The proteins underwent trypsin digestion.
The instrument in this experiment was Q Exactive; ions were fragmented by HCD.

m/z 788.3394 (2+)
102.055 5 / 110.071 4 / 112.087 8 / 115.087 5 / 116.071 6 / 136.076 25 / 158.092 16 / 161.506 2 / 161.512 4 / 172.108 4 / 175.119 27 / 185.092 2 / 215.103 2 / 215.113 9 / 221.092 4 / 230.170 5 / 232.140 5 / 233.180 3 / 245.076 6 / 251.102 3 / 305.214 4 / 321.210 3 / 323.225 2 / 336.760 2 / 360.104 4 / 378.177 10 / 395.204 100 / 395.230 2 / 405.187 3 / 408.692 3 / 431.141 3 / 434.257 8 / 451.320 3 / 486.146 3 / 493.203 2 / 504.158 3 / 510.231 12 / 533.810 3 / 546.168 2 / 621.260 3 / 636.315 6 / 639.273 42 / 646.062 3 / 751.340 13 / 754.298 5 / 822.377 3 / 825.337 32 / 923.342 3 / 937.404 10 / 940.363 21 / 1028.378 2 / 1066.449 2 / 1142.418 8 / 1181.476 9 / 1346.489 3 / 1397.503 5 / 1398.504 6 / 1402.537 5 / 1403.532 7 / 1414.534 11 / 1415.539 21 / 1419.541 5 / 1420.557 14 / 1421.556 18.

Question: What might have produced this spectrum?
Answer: [TMTpro]-ESDDADEDYGR (confidence 99%)

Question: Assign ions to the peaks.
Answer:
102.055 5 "imm. E" / 110.071 4 "unassigned" / 112.087 8 "imm. R-NH3" / 115.087 5 "unassigned" / 116.071 6 "unassigned" / 136.076 25 "imm. Y" / 158.092 16 "y1-NH3" / 161.506 2 "unassigned" / 161.512 4 "unassigned" / 172.108 4 "unassigned" / 175.119 27 "y1" / 185.092 2 "unassigned" / 215.103 2 "unassigned" / 215.113 9 "y2-NH3" / 221.092 4 "int YG" / 230.170 5 "unassigned" / 232.140 5 "y2" / 233.180 3 "unassigned" / 245.076 6 "int DE" / 251.102 3 "unassigned" / 305.214 4 "cleaved tag" / 321.210 3 "unassigned" / 323.225 2 "unassigned" / 336.760 2 "unassigned" / 360.104 4 "int DED" / 378.177 10 "y3-NH3" / 395.204 100 "y3" / 395.230 2 "unassigned" / 405.187 3 "unassigned" / 408.692 3 "unassigned" / 431.141 3 "int DADE" / 434.257 8 "b1" / 451.320 3 "unassigned" / 486.146 3 "unassigned" / 493.203 2 "y4-NH3" / 504.158 3 "unassigned" / 510.231 12 "y4" / 533.810 3 "unassigned" / 546.168 2 "unassigned" / 621.260 3 "y5-H2O" / 636.315 6 "b3" / 639.273 42 "y5" / 646.062 3 "unassigned" / 751.340 13 "b4" / 754.298 5 "y6" / 822.377 3 "b5" / 825.337 32 "y7" / 923.342 3 "y8-NH3" / 937.404 10 "b6" / 940.363 21 "y8" / 1028.378 2 "unassigned" / 1066.449 2 "b7" / 1142.418 8 "y10" / 1181.476 9 "b8" / 1346.489 3 "unassigned" / 1397.503 5 "unassigned" / 1398.504 6 "unassigned" / 1402.537 5 "unassigned" / 1403.532 7 "unassigned" / 1414.534 11 "unassigned" / 1415.539 21 "unassigned" / 1419.541 5 "unassigned" / 1420.557 14 "unassigned" / 1421.556 18 "unassigned".

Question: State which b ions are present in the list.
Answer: b1, b3, b4, b5, b6, b7 and b8.

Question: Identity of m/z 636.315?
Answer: It is b3 at m/z 636.315: the first 3 residues (ESD), charge 1+.

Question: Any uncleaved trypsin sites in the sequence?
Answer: Missed sites: 0.